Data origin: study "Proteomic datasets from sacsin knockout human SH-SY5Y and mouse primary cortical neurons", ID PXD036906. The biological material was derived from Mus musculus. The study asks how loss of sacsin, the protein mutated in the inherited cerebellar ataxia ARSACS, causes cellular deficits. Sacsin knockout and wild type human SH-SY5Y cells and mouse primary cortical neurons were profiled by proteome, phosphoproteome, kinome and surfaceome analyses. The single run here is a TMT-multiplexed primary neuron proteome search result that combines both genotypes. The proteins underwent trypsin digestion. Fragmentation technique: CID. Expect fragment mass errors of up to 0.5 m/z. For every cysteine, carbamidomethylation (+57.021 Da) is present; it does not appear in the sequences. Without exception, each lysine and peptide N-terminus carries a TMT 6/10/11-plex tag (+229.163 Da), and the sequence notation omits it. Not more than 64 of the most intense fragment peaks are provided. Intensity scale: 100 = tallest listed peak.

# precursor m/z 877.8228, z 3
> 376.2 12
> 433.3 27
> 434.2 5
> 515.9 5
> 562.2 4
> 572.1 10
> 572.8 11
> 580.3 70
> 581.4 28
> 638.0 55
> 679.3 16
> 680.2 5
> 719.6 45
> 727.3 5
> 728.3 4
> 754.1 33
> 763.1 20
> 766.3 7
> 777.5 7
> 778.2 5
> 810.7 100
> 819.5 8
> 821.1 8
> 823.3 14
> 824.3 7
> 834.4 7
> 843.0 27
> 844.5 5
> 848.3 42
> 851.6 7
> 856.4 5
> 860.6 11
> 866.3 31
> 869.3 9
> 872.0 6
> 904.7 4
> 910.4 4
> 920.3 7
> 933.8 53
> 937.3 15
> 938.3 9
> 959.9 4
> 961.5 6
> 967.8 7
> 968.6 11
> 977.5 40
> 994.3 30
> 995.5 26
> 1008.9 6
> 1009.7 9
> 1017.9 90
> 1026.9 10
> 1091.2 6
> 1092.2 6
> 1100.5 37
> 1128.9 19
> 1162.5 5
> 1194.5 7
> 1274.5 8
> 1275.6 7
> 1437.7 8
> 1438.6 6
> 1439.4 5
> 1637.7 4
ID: GAAGQIAYSLLYSIGNGSVFGK
Probability correct: 0.99
Molecular formula: C115[13C]8H193N27[15N]2O34
Monoisotopic mass: 2630.4474 Da
Precursor error: -0.3 ppm
Backbone bonds with an ion: 13 of 21
Taxon: Mus musculus
Measured neutral mass: 2630.447 Da
Termini: one end was not made by the enzyme
Order not shown by the fragments: G1-Q5, A7-Y8, S9-L11, S18-V19
Peaks accounted for:
- y1 +K, 376.2
- y2 +G, 433.3
- y3 +F, 580.3
- y5 +SV, 766.3
- y6 +G, 823.3
- y7 +N, 937.3
- y8 +G, 994.3
- y10 +SI, 1194.5
- y17^2+, 1009.7
- b6, 727.3
- b8 +AY, 961.5
- b11 +SLL, 1274.5
- b11^2+, 638.0
- b12 +Y, 1437.7
- b12^2+, 719.6
- b13^2+ +S, 763.1
- b14 +I, 1637.7
- b14^2+, 819.5
- b15^2+ +G, 848.3
- b17^2+ +NG, 933.8
- b19^2+ +SV, 1026.9
- b20^2+ +F, 1100.5
- y3-H2O, 562.2
- y7-NH3, 920.3
- b13-H2O^2+, 754.1
- b14-H2O^2+, 810.7
- y4 or y11^2+, 679.3
- b18^2+ or y8-NH3, 977.5
- b21^2+ or y20-H2O^2+, 1128.9
- parent-H2O^3+, 872.0
- y2 M+1, 434.2
- y3 M+1, 581.4
- y6 M+1, 824.3
- y7 M+1, 938.3
- b11 M+1, 1275.6
- b12 M+1, 1438.6